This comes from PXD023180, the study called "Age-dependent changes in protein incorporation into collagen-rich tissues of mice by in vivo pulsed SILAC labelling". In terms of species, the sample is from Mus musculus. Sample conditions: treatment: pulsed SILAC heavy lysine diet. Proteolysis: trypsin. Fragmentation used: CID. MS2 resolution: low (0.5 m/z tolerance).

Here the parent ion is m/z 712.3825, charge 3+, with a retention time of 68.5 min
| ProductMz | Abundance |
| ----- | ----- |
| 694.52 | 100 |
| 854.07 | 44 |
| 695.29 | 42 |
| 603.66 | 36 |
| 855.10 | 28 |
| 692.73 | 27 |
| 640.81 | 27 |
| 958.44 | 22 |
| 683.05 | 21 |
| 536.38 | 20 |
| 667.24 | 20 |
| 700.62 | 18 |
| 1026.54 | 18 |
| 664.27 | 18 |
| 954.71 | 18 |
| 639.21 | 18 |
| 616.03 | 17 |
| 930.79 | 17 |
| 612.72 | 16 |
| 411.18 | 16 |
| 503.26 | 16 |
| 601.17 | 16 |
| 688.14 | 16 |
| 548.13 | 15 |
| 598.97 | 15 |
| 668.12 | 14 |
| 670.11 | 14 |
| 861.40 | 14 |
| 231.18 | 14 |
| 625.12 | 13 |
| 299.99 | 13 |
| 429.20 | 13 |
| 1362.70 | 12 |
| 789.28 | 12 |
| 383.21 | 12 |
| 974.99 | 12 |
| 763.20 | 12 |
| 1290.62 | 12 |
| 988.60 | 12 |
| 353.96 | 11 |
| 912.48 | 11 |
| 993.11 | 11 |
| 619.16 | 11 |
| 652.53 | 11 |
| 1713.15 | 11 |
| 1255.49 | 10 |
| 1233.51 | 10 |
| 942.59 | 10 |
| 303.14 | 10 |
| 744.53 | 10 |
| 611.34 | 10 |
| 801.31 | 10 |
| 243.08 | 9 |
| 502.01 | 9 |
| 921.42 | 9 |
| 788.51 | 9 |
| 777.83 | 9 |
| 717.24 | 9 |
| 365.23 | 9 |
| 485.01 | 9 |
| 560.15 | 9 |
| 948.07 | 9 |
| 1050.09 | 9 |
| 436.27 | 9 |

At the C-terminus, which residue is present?
Lysine, K.

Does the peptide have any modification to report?
Yes. Present: a heavy SILAC label on K11 and a heavy SILAC label on K18.

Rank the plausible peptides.
ADLEMQIESLK(+6)EELAYLK(+6)
Confidence in the match: very strong
Runners-up: nothing close

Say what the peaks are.
854.07 y(14) 2+ or b(15) 2+, 603.66 y(10) 2+, 411.18 b(4)-H2O or y(3)-H2O, 503.26 y(8) 2+, 299.99 b(3), 429.20 y(3) or b(4), 974.99 y(16) 2+, 988.60 y(8)-NH3, 912.48 b(8)-H2O, 801.31 b(7), 788.51 y(13) 2+, 560.15 b(5) or y(9) 2+, 436.27 y(7) 2+

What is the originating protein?
Keratin, type I cytoskeletal 14 (Krt14, Q61781), residues 239 to 256; the same sequence is also encoded elsewhere (other genes: 1).

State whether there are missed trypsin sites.
None present.